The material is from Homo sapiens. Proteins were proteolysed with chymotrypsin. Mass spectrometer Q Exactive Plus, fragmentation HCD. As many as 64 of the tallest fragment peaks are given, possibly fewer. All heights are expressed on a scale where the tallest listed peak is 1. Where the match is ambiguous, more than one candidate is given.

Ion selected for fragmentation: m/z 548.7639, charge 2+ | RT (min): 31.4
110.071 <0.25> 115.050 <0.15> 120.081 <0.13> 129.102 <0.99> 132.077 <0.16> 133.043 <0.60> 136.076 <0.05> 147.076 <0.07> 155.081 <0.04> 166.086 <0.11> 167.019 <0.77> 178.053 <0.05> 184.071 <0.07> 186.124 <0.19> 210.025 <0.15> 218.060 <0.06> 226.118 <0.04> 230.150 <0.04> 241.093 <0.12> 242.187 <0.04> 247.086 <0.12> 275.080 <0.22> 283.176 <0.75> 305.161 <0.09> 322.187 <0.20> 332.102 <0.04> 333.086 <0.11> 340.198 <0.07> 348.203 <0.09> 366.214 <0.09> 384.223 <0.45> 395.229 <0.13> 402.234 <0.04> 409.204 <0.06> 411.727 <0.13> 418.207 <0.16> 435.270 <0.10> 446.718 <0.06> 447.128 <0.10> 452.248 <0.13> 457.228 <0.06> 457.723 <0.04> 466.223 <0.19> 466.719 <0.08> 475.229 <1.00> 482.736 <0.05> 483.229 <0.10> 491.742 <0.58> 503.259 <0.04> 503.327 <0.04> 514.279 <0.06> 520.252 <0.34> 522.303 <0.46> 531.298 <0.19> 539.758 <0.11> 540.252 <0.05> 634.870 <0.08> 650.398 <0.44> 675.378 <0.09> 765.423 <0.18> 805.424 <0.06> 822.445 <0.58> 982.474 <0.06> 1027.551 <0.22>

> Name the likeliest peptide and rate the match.
* GGC(+57.02)GDKSIRF (99%)

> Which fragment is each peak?
immonium C(cam) 133.043
y8²⁺ 491.742
y7 822.445
y4 522.303
y5 650.398
y9²⁺ 520.252
b3 275.080
y2 322.187
b9²⁺ 466.223
y6 765.423
b2 115.050
y7²⁺ 411.727
immonium F 120.081
a3 247.086
precursor-H2O²⁺ 539.758
y1 166.086
internal C(+57.02)GD 333.086
y8-NH3²⁺ 483.229
b5 447.128
y3 435.270
y2-NH3 305.161
y7-NH3 805.424
y8 982.474
precursor-NH3²⁺ 540.252
y8-H2O²⁺ 482.736
b4 332.102

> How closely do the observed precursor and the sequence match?
The error is +0.1 ppm relative to the theoretical m/z of 548.7638.

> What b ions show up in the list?
b2, b3, b4, b5 and b9.